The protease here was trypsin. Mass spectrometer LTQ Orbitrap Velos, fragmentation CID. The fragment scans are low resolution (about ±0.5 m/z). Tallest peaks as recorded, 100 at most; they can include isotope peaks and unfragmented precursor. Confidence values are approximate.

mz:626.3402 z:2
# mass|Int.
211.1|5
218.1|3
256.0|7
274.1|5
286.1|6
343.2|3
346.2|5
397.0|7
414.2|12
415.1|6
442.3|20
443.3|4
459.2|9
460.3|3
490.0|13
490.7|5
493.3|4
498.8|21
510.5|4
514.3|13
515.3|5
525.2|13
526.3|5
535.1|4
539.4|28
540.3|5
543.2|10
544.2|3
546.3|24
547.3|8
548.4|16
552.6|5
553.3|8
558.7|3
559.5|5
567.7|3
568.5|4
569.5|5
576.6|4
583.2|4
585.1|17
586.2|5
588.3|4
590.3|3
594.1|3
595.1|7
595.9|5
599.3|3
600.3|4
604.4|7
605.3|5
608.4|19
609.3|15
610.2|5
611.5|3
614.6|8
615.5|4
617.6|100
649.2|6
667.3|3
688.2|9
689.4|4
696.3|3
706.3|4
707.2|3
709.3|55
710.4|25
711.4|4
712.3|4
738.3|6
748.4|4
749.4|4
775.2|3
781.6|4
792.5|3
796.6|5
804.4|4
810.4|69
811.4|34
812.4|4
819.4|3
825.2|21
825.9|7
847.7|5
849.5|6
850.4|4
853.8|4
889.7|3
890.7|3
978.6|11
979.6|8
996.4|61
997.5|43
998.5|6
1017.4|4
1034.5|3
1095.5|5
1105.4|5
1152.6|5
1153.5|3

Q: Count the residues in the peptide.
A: Residues: 11.

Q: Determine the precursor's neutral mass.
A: 1250.666 Da. Working: subtract the proton mass 1.00728 from the m/z, then multiply by 2.

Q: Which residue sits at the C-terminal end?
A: Lysine, K.

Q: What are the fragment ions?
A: y2 218.1, y3 346.2, a4 414.2, b4 442.3, b4 M+1 443.3, y4 459.2, y4 M+1 460.3, y8^2 498.8, b5-18 525.2, b5-18 M+1 526.3, y9-18^2 539.4, b5 543.2, b5 M+1 544.2, y5 546.3, y5 M+1 547.3, y9^2 548.4, parent-18^2 617.6, b6-18 688.2, b6 706.3, y6 709.3, y6 M+1 710.4, y7 810.4, y7 M+1 811.4, y8 996.4, y8 M+1 997.5, b9-17 1017.4, b9 1034.5, y9 1095.5

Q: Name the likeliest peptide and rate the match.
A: VGVWTYSLQAK
Assignment confidence: 0.99

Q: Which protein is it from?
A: Calcium-activated chloride channel regulator 1 (A0A8D0MK94), residues 561 to 571 (shared; other genes: 30).

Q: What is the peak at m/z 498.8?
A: The ion y8^2 accounts for m/z 498.8: the last 8 residues (WTYSLQAK), charge 2+.

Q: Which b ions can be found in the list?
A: b4, b5, b6 and b9.

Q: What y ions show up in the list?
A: y2, y3, y4, y5, y6, y7, y8 and y9.